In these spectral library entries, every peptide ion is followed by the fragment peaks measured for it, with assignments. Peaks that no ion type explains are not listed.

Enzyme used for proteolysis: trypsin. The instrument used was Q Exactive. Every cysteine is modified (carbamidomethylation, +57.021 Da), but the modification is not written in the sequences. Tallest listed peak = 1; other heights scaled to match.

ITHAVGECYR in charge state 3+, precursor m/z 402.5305
	peak_mz:102.054 RelativeIntensity:0.27 label:Imm-E
	peak_mz:110.072 RelativeIntensity:1.00 label:Imm-H
	peak_mz:112.088 RelativeIntensity:0.06 label:Imm-R-NH3
	peak_mz:133.044 RelativeIntensity:0.21 label:Imm-C(cam)
	peak_mz:136.076 RelativeIntensity:0.29 label:Imm-Y
	peak_mz:158.093 RelativeIntensity:0.18 label:y1-NH3
	peak_mz:159.076 RelativeIntensity:0.09 label:GE-CO internal
	peak_mz:175.120 RelativeIntensity:0.63 label:y1
	peak_mz:181.110 RelativeIntensity:0.13 label:HA-CO internal
	peak_mz:187.071 RelativeIntensity:0.09 label:GE internal
	peak_mz:209.104 RelativeIntensity:0.23 label:HA internal
	peak_mz:211.119 RelativeIntensity:0.08 label:TH-CO internal
	peak_mz:239.114 RelativeIntensity:0.73 label:TH internal
	peak_mz:292.140 RelativeIntensity:0.05 label:THA-H2O internal
	peak_mz:308.172 RelativeIntensity:0.11 label:HAV internal
	peak_mz:310.152 RelativeIntensity:0.46 label:THA internal
	peak_mz:321.156 RelativeIntensity:0.15 label:y2-NH3
	peak_mz:334.190 RelativeIntensity:0.19 label:b3-H2O
	peak_mz:338.183 RelativeIntensity:0.50 label:y2
	peak_mz:347.103 RelativeIntensity:0.10 label:GEC internal
	peak_mz:352.198 RelativeIntensity:0.38 label:b3
	peak_mz:395.241 RelativeIntensity:0.06 label:a4
	peak_mz:409.218 RelativeIntensity:0.07 label:THAV internal
	peak_mz:423.235 RelativeIntensity:0.18 label:b4
	peak_mz:481.188 RelativeIntensity:0.15 label:y3-NH3
	peak_mz:496.227 RelativeIntensity:0.06 label:y8++
	peak_mz:498.215 RelativeIntensity:0.85 label:y3
	peak_mz:609.245 RelativeIntensity:0.12 label:y4-H2O
	peak_mz:627.253 RelativeIntensity:0.13 label:y4
	peak_mz:666.264 RelativeIntensity:0.14 label:y5-H2O
	peak_mz:684.278 RelativeIntensity:0.61 label:y5
	peak_mz:765.335 RelativeIntensity:0.05 label:y6-H2O
	peak_mz:783.347 RelativeIntensity:0.27 label:y6
	peak_mz:836.370 RelativeIntensity:0.14 label:y7-H2O
	peak_mz:854.385 RelativeIntensity:0.83 label:y7
Probability: 0.99